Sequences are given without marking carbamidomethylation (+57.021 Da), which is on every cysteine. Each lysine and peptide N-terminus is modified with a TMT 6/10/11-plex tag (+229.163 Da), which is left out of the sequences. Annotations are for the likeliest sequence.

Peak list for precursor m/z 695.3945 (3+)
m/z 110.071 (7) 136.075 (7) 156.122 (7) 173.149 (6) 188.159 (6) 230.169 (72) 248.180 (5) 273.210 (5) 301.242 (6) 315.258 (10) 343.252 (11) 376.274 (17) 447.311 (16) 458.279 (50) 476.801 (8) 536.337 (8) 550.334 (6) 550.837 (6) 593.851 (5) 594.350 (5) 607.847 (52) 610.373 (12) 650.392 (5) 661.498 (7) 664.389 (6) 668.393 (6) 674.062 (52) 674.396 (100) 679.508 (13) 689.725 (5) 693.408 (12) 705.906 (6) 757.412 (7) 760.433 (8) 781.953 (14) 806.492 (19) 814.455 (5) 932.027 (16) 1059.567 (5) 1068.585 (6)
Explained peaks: y1 +K at 376.274 | y2 +A at 447.311 | y3 +Y at 610.373 | y4 +M(+15.99) at 757.412 | b1 +L at 343.252 | b2 +D at 458.279 | b4^2+ +HK at 476.801 | b5^2+ +F at 550.334 | b6^2+ +D at 607.847 | b7^2+ +L at 664.389 | y4-64 at 693.408 | y5-64 at 806.492 | y7-64 at 1068.585 | a1 at 315.258 | precursor-64^3+ at 674.062 | precursor-17^3+ at 689.725 | imm. H at 110.071 | imm. Y at 136.075 | tag ion at 230.169 | b5^2+ isotope at 550.837 | precursor-64^3+ isotope at 674.396
Leading candidate: LDHKFDLM(+15.99)YAK
Conf.: 99%
Modified residues: oxidation on M8 | Elemental formula: C88[13C]12H157N18[15N]3O24S | Theoretical neutral mass: 2083.1745 Da | Error: -6.1 ppm

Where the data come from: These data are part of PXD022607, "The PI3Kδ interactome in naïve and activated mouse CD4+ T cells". Sample: Mus musculus. Conditions of this sample: material: CD4+ T cell blasts; extract: streptavidin affinity purification; mixed: p110δ-AviTag vs control pull-down, unstimulated vs TCR-stimulated. Protease for the digest: trypsin. Spectra were acquired by HCD fragmentation; the instrument was Q Exactive Plus.